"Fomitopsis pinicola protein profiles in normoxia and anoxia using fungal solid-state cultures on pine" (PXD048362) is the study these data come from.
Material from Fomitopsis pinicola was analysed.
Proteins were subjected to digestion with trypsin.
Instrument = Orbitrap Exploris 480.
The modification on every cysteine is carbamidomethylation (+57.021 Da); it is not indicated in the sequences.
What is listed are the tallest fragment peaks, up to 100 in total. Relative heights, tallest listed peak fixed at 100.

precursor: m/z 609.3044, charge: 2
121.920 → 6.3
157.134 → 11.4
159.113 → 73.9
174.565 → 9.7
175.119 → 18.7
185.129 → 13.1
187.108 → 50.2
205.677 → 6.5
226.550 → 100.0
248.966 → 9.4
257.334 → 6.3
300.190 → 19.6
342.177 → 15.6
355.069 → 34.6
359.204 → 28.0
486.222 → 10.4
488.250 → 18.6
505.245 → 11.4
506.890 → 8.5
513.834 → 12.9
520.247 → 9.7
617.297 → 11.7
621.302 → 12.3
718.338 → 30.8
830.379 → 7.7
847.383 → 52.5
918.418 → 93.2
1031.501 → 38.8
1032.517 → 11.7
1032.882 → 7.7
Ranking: {"SVIAETEEPSR": 0.99}
Modifications: none
Chemical formula: C50H84N14O21
Monoisotopic mass: 1216.5935 Da
Precursor mass error: +0.6 ppm
Intensity explained: 64%
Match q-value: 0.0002
From protein: PhoD-like phosphatase metallophosphatase domain-containing protein (FOMPIDRAFT_1052580, S8DXM2)
Position in protein: 473-483
Order not fixed by the main ion series: S1-V2, P9-S10
Fragment ions:
157.134	int IA-28
159.113	a2
175.119	y1
185.129	int IA
187.108	b2
300.190	b3
342.177	y3-17
359.204	y3
488.250	y4
617.297	y5
718.338	y6
847.383	y7
918.418	y8
1031.501	y9